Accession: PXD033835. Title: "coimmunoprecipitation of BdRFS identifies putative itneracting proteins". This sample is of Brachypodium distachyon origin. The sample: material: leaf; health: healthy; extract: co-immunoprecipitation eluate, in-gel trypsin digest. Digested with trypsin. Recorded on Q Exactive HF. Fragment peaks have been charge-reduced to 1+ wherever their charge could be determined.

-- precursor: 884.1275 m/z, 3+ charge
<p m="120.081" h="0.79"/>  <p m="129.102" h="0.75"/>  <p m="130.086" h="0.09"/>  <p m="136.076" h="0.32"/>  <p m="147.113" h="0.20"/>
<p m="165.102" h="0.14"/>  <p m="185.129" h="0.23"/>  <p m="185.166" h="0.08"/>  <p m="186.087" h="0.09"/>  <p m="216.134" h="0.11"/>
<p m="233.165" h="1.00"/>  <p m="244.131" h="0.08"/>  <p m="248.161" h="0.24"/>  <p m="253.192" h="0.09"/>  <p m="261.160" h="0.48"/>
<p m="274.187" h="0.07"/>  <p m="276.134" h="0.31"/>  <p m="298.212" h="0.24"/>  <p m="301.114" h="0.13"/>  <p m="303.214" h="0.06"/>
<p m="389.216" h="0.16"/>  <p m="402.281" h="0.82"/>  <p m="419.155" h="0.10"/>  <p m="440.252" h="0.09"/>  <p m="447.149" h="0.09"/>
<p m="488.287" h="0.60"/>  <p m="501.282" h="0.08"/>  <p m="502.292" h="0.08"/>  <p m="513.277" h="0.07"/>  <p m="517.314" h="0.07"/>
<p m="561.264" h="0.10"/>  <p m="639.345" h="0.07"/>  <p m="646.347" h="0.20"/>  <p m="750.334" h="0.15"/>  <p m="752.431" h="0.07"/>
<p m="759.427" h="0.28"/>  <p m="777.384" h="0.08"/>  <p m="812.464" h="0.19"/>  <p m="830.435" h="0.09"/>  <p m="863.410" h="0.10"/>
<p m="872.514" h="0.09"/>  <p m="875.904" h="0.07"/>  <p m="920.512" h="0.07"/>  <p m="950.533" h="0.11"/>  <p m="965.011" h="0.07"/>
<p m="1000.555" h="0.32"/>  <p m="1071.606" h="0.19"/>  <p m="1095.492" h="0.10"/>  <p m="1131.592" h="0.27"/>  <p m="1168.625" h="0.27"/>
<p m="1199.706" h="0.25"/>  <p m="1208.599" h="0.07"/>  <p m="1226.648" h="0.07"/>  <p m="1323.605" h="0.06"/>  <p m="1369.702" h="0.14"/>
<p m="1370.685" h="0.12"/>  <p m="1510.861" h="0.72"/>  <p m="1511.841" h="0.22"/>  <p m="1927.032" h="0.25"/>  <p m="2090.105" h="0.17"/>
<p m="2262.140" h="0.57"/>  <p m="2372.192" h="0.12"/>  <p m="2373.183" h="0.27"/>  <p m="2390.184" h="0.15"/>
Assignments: 120.081 = Imm-F; 129.102 = y_1-18; 130.086 = y_1-17; 136.076 = Imm-Y; 147.113 = y_1; 186.087 = internal-QG; 233.165 = a_2; 261.160 = b_2; 276.134 = internal-FQ; 301.114 = internal-QGD; 303.214 = y_2; 389.216 = b_3; 402.281 = y_3; 440.252 = internal-PVDK; 517.314 = y_4; 561.264 = b_5; 639.345 = internal-PVDKAQ; 646.347 = y_5; 759.427 = y_6; 812.464 = y_14^2; 872.514 = y_7; 920.512 = y_16^2; 1071.606 = y_9; 1131.592 = y_20^2; 1199.706 = y_10; 1510.861 = y_13; 1927.032 = y_17; 2090.105 = y_18; 2262.140 = y_20; 2372.192 = y_21-18; 2373.183 = y_21-17; 2390.184 = y_21
Likeliest peptide: IFQGDYSTDLPVDKAQLIEDVRK
Probability correct: 0.99
Not ruled out: nothing close
Mass error: -1.6 ppm; Share of listed intensity explained: 68%; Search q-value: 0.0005; Protein's organism: Brachypodium distachyon; Measured neutral mass: 2649.361 Da; Order taken from the database: I1-F2, G4-D5, T8-D9, P11-D13, A15-Q16